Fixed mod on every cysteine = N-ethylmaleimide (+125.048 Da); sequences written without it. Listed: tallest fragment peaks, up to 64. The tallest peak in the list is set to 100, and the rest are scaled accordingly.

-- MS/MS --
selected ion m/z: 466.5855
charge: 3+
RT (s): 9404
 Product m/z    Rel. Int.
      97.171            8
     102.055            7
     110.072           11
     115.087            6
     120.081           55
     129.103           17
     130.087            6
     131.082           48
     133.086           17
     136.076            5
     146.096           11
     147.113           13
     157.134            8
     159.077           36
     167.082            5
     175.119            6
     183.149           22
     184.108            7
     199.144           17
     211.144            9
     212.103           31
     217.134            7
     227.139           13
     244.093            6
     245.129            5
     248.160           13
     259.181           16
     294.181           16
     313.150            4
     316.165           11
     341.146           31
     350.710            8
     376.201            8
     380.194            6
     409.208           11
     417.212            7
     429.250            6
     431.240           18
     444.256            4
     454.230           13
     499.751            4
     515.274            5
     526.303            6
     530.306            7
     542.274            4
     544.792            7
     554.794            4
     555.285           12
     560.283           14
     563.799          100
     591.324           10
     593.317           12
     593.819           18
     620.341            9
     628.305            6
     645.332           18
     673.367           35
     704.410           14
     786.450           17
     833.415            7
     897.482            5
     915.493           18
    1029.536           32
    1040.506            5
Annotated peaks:
mz,ion
563.80,y9^2
120.08,immonium F
131.08,a2
159.08,b2
673.37,y5
1029.54,y8
341.15,internal PNE
212.10,internal PN
183.15,internal IP-CO
431.24,y3
915.49,y7
129.10,y1-H2O
786.45,y6
294.18,y2
560.28,y4
147.11,y1
454.23,internal IPNE
555.29,y9-NH3^2
110.07,immonium H
211.14,internal IP
620.34,y10^2
376.20,y9^3
102.06,immonium E
184.11,internal PN-CO
380.19,internal LEH
130.09,y1-NH3
244.09,internal NE
515.27,y8^2
897.48,y7-H2O
542.27,y4-H2O
554.79,y9-H2O^2
Candidate sequences:
#1 SAIPNEILEHFK (prob. 99%)
Modified residues: none; Error: -0.3 ppm; Intensity explained: 67%; Bonds covered: 10 of 11; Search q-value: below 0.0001; Source protein: Nuclear pore complex protein Nup154 (Nup154, Q9V463); Observed mass: 1396.735 Da; Residues the ladder does not order: S1-A2

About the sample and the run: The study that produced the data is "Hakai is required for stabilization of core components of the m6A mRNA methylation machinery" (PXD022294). The sample was prepared from Drosophila melanogaster. Sample details: strain: S2R+; material: cells; genotype: control knockdown (lacZ dsRNA). Protease used: trypsin. Mass spectrometer: Q Exactive Plus. Fragmentation method: HCD.